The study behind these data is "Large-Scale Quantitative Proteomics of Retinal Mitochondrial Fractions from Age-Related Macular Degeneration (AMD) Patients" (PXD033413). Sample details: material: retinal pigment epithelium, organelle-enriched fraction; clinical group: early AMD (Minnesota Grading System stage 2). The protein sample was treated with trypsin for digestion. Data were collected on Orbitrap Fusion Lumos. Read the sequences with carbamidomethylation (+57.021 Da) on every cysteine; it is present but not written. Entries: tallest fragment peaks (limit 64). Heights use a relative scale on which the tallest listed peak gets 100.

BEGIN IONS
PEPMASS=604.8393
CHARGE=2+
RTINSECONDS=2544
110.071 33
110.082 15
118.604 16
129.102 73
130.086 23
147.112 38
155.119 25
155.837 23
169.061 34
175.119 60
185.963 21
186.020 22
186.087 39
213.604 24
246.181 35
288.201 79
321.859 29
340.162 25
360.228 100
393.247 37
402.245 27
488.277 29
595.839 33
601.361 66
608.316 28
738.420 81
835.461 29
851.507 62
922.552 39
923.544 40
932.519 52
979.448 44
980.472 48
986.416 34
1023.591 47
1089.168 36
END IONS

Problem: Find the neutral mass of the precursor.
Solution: From (m/z − 1.00728) × 2 we get 1207.664 Da.

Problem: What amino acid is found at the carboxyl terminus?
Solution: Residue: arginine (R).

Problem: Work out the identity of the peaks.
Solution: 175.12 = y1 +R | 488.28 = y4 +AIE | 601.36 = y5 +I | 738.42 = y6 +H | 851.51 = y7 +L | 922.55 = y8 +A | 1023.59 = y9 +T | 186.09 = b2 +GQ | 608.32 = b6 | 169.06 = b2-NH3 | 340.16 = b4-H2O | 595.84 = precursor-H2O^2 | 110.07 = immonium H

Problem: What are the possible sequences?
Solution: GQTALHIAIER [99%]

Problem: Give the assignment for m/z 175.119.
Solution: mz=175.119; ion=y1; description=the last residue (R), charge 1+

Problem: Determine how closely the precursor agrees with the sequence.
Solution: The m/z should be 604.8409 in theory, so the error is -2.7 ppm.